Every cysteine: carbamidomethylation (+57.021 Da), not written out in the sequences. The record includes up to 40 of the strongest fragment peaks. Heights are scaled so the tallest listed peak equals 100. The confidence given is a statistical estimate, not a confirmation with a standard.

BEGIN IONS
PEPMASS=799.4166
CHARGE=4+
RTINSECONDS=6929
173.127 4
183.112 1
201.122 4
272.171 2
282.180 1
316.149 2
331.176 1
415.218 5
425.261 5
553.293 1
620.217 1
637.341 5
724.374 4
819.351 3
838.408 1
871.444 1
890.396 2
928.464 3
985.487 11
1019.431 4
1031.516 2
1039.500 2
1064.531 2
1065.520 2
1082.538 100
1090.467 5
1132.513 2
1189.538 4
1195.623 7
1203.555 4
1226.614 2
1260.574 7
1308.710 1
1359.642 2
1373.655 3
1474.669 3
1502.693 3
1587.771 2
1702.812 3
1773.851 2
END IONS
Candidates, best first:
  VTVDVGIAEAKPEDYDALLIPGGFSPDHLR, probability 90%
PTMs: none
Formula: C144H224N36O46
Error: +2.4 ppm
Share of listed intensity explained: 76%
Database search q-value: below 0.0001
Protein: Uncharacterized protein SAV1875 (SAV1875, P0A0K0)
Observed mass: 3193.637 Da
Peak annotations: [(425.261, "y3"), (637.341, "y5"), (724.374, "y6"), (871.444, "y7"), (928.464, "y8"), (985.487, "y9"), (1082.538, "y10"), (1195.623, "y11"), (1308.710, "y12"), (201.122, "b2"), (415.218, "b4"), (1702.812, "b16"), (1773.851, "b17"), (1064.531, "y10-H2O"), (1065.520, "y10-NH3"), (183.112, "b2-H2O"), (282.180, "b3-H2O"), (553.293, "b6-H2O"), (173.127, "a2"), (316.149, "internal TVD"), (620.217, "internal PEDYD")]

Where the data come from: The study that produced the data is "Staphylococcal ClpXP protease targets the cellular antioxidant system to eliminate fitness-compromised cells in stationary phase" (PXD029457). The sample was sourced from Staphylococcus aureus. enzyme=trypsin. The experiment used Orbitrap Fusion Lumos as its mass spectrometer.